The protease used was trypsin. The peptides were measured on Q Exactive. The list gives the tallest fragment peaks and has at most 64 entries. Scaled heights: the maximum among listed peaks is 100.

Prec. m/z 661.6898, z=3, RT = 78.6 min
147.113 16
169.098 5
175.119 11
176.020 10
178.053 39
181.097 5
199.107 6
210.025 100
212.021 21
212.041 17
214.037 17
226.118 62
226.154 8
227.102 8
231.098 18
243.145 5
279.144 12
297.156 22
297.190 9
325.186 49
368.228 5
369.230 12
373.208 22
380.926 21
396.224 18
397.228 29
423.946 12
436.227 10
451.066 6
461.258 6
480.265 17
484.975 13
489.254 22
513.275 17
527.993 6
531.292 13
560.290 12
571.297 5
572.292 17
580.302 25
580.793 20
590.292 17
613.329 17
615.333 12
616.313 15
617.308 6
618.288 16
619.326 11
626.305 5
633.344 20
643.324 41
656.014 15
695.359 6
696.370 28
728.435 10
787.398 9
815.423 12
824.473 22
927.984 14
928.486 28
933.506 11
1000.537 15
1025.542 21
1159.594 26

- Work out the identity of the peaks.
  147.113 (y1); 169.098 (b3-NH3²⁺); 226.118 (b4-H2O²⁺); 226.154 (b2); 373.208 (y3); 461.258 (b8²⁺); 571.297 (y10-H2O²⁺); 580.302 (y10²⁺); 656.014 (precursor-NH3³⁺); 696.370 (b6); 815.423 (y14²⁺); 824.473 (b7); 927.984 (y16²⁺); 928.486 (y16²⁺+i); 933.506 (y8); 1159.594 (y10)

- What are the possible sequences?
  KPQDNLKPEGEFVKPEK (confidence 0.99)

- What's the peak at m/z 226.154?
  The ion b2 accounts for m/z 226.154: the first 2 residues (KP), charge 1+.

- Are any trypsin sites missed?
  No missed sites.